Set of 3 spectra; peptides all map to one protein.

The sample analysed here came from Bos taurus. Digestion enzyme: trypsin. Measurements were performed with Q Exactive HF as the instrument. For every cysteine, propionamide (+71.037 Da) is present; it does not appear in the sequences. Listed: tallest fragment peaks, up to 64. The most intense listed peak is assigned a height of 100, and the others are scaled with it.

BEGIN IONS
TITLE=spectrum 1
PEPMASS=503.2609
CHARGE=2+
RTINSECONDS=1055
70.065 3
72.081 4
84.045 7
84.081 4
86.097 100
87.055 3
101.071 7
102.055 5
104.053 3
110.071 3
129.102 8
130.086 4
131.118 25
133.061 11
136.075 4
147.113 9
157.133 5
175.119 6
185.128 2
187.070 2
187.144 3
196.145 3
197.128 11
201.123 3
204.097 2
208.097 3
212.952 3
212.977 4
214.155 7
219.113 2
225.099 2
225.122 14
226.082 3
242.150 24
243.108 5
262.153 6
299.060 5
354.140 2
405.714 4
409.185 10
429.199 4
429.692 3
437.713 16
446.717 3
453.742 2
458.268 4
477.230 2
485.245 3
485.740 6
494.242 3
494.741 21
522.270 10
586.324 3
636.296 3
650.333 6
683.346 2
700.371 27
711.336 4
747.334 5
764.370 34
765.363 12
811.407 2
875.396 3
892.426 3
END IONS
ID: IQNQLM(ox)SR (very strong, 99%)
Peak identities:
ion	m/z
y1	175.119
y2	262.153
y3	409.185
y4	522.270
y5	650.333
y6	764.370
y7	892.426
y7^2+	446.717
b2	242.150
y4-CH4SO	458.268
y6-CH4SO	700.371
y7-NH3	875.396
y7-H2O^2+	437.713
b2-NH3	225.122
a2	214.155
int QN	243.108
Imm-Q-NH3	84.045
Imm-L/I	86.097
Imm-N	87.055
Imm-Q	101.071
Imm-M	104.053

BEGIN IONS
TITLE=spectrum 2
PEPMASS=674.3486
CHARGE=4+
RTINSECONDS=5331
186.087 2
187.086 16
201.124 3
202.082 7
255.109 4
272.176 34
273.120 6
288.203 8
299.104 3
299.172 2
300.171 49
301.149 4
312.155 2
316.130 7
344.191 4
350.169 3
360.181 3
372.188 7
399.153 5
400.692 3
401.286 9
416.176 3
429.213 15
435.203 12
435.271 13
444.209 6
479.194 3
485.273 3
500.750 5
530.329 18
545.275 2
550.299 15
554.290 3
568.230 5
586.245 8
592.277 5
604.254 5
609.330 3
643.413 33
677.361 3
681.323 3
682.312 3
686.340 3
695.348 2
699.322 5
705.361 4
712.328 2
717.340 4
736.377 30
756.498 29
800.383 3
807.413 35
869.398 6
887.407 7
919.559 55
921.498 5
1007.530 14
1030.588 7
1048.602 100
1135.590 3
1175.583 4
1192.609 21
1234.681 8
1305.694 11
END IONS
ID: QDATSTITSIASNVIGQSLAWDFIR (very strong, 99%)
Peak identities:
ion	m/z
y2	288.203
y3	435.271
y4	550.299
y5	736.377
y6	807.413
y8	1007.530
y9	1135.590
y10	1192.609
y11	1305.694
b4	416.176
b6	604.254
b7	717.340
y5-NH3^2+	360.181
y10-NH3	1175.583
b4-NH3	399.153
b6-H2O	586.245
b8-H2O	800.383
b9-H2O	887.407
int ASN-H2O	255.109
int ASN	273.120
int IGQ	299.172
int SNV	301.149
int ASNV	372.188
Apparently also in the isolation window: LWEYLLELLR, 2+, precursor 674.39. Ions: b2 300.171, y3 401.286, b3 429.213, y4 530.329, b4 592.277, y5 643.413, b5 705.361, y6 756.498, y7 919.559, y8 1048.602, y9 1234.681

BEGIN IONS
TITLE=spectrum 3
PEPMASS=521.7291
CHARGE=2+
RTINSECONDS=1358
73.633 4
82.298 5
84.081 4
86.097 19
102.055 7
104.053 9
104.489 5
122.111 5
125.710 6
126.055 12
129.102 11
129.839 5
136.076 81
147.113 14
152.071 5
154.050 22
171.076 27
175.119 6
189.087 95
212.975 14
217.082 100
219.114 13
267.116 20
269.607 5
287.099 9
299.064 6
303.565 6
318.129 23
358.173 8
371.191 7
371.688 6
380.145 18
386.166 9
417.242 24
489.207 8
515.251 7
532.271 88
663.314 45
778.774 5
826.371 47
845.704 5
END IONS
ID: SEYMDGNVK (very strong, 99%)
Peak identities:
ion	m/z
y1	147.113
y4	417.242
y5	532.271
y6	663.314
y7	826.371
b2	217.082
b3	380.145
y1-H2O	129.102
y5-NH3	515.251
a2	189.087
int DGN	287.099
int DGNV	386.166
Imm-K-NH3	84.081
Imm-E	102.055
Imm-M	104.053
Imm-Y	136.076

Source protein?
Aminopeptidase N (ANPEP, P79098).

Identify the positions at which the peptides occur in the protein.
SEYMDGNVK (193-201), IQNQLMSR (641-648), QDATSTITSIASNVIGQSLAWDFIR (856-880).

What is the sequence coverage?
They cover 4% of the protein, 42 of its 965 residues.